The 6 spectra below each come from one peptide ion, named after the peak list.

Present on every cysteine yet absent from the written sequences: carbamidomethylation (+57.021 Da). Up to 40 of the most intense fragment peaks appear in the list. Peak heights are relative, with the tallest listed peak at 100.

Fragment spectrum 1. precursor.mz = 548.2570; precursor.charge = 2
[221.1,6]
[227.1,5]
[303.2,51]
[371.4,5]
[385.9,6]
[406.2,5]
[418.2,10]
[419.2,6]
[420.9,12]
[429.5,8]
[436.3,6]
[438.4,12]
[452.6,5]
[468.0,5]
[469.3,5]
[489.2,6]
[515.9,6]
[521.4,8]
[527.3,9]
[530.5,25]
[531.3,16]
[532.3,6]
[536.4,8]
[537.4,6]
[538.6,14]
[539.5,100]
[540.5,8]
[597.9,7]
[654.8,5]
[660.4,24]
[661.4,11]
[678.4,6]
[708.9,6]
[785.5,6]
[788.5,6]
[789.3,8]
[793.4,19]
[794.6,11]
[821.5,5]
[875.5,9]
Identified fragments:
303.2	y2
418.2	y3
660.4	y5
788.5	y6
875.5	y7
438.4	y7^2+
221.1	b2
436.3	b4
678.4	b6
793.4	b7
521.4	a5
539.5	p-H2O^2+
661.4	y5 isotope
794.6	b7 isotope
Peptide call: YGSQIEDQR
Confidence in the match: near certain
Chemical formula: C45H70N14O18
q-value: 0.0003
Protein match: Tyrosine-protein kinase receptor (IGF1R, A0A8C0Z5V2)
Protein positions: 927-935
Order taken from the database: Y1-G2, I5-E6, Q8-R9

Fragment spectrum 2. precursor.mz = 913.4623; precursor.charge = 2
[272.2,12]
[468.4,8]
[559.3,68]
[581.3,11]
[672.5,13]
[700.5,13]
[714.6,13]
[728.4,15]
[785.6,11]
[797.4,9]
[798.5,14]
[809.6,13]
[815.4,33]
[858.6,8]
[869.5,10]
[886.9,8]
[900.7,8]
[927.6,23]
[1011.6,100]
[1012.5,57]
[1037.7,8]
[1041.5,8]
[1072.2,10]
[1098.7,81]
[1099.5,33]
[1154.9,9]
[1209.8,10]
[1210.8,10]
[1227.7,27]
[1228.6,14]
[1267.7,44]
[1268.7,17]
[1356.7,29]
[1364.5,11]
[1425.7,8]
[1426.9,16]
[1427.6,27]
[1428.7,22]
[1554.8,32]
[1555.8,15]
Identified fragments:
559.3	y5
672.5	y6
785.6	y7
1011.6	y9
1098.7	y10
1227.7	y11
1356.7	y12
1427.6	y13
714.6	y13^2+
728.4	b7
815.4	b8
1041.5	b10
1267.7	b12
1425.7	b14
1554.8	b15
1209.8	y11-H2O
581.3	b6-H2O
797.4	b8-H2O
700.5	a7
272.2	y2 or a3
1012.5	y9 isotope
1099.5	y10 isotope
1210.8	y11-H2O isotope
1228.6	y11 isotope
1268.7	b12 isotope
1428.7	y13 isotope
1555.8	b15 isotope
Peptide call: ADLVAEESPELLSAEPR
Confidence in the match: near certain
Chemical formula: C78H128N20O30
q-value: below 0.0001
Protein match: Zinc transporter ZIP4 (SLC39A4, A0A8I3NBJ5)
Protein positions: 520-536
Order taken from the database: A1-V4, P9-E10, S13-A14, P16-R17

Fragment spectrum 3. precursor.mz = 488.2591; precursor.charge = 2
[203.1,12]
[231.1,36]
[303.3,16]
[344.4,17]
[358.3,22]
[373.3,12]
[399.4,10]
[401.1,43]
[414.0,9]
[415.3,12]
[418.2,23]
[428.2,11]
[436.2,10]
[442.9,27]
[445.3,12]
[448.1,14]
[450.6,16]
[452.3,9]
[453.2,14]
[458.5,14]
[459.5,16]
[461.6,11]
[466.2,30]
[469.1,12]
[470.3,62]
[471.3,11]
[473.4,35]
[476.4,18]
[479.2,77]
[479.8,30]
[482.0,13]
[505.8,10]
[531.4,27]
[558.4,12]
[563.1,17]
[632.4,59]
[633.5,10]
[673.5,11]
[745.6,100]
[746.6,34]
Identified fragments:
303.3	y2
418.2	y3
531.4	y4
632.4	y5
745.6	y6
373.3	y6^2+
231.1	b2
344.4	b3
445.3	b4
558.4	b5
673.5	b6
203.1	a2
479.2	p-H2O^2+
633.5	y5 isotope
746.6	y6 isotope
Peptide call: TELTLDQR
Confidence in the match: near certain
Chemical formula: C40H70N12O16
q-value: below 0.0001
Order taken from the database: T1-E2, Q7-R8

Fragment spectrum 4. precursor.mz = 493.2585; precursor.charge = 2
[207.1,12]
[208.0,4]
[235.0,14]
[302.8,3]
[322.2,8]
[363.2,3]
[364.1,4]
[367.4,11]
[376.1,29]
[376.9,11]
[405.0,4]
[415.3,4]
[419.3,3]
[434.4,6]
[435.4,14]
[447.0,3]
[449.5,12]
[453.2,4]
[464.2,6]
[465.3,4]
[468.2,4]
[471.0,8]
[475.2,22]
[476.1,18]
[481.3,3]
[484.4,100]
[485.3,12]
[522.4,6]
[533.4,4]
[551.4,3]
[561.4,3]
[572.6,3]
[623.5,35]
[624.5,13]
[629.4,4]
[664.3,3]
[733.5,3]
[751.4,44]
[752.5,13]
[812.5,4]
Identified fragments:
322.2	y2
435.4	y3
522.4	y4
623.5	y5
751.4	y6
376.1	y6^2+
235.0	b2
363.2	b3
464.2	b4
551.4	b5
664.3	b6
733.5	y6-H2O
367.4	y6-H2O^2+
533.4	b5-H2O
207.1	a2
484.4	p-H2O^2+
624.5	y5 isotope
752.5	y6 isotope
Peptide call: SFQTSLFR
Confidence in the match: near certain
Chemical formula: C45H68N12O13
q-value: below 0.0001
Order taken from the database: S1-F2, F7-R8

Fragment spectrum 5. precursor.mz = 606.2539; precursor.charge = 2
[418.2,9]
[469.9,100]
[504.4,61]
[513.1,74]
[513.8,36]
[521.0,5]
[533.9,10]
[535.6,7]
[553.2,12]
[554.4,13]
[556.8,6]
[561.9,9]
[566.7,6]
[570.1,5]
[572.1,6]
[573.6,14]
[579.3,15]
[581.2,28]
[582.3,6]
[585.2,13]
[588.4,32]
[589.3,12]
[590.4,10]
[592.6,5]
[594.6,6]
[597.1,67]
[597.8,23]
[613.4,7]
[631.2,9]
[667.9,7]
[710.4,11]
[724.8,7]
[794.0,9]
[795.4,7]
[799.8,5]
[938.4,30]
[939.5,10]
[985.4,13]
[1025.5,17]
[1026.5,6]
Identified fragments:
418.2	y4
581.2	y5
710.4	y6
938.4	y8
469.9	y8^2+
1025.5	y9
513.1	y9^2+
631.2	b6
504.4	y9-H2O^2+
613.4	b6-H2O
597.1	p-H2O^2+
582.3	y5 isotope
939.5	y8 isotope
1026.5	y9 isotope
Peptide call: GESPMEYEGGR
Confidence in the match: near certain
Chemical formula: C49H74N14O20S
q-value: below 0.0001
Order taken from the database: G1-E2, P4-M5, E8-R11

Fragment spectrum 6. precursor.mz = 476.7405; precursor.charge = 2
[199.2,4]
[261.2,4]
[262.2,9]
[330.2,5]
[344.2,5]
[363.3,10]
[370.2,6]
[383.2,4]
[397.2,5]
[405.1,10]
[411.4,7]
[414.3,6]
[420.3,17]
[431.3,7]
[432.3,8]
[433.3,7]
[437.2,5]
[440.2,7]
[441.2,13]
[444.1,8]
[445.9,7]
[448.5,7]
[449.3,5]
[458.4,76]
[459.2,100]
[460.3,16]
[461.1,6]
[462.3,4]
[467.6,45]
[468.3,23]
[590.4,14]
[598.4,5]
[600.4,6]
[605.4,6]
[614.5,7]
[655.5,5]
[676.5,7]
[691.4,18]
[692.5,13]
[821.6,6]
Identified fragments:
262.2	y2
363.3	y3
605.4	y5
692.5	y6
420.3	y7^2+
261.2	b2
590.4	b5
691.4	b6
330.2	b3-H2O
459.2	b4-H2O
467.6	p-H2O^2+
460.3	b4-H2O isotope
Peptide call: (+42.01)-AFSELTSR
Confidence in the match: near certain
Chemical formula: C41H65N11O15
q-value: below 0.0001
Order taken from the database: E4-L5, S7-R8

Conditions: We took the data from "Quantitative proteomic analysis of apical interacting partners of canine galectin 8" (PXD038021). Biological source: Canis lupus familiaris. Conditions of this sample: treatment: GST-galectin 8 pull-down; extract: apical biotinylation and two-step affinity purification. Peptides were generated by digestion with trypsin. Recorded with CID fragmentation (instrument: LTQ Orbitrap Elite). Fragment m/z values are accurate only to about 0.5.